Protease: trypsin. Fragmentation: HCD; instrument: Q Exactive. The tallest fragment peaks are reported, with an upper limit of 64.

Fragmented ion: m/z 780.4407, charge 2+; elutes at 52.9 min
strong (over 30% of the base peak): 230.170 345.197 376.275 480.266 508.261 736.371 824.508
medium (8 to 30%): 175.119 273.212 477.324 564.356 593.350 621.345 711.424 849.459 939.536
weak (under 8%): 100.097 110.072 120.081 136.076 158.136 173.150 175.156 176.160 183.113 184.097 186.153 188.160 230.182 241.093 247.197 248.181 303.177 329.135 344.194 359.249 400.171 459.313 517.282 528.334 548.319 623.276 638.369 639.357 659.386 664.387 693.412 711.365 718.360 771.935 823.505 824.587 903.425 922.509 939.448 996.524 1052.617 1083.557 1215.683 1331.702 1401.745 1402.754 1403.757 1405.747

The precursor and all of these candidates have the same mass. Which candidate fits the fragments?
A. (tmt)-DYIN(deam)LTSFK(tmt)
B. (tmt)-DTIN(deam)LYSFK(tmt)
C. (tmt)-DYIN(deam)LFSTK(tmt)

Best fit: C

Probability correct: 0.99
Peak assignments: 345.197 b1, 736.371 b4, 230.170 intact tag, 508.261 b2, 824.508 y5, 480.266 a2, 376.275 y1, 621.345 b3, 564.356 y3, 939.536 y6, 711.424 y4, 593.350 a3, 477.324 y2, 849.459 b5, 136.076 imm Y, 120.081 imm F, 996.524 b6, 1052.617 y7, 922.509 y6-NH3, 1215.683 y8, 693.412 y4-H2O, 718.360 b4-H2O, 1083.557 b7, 359.249 y1-NH3, 459.313 y2-H2O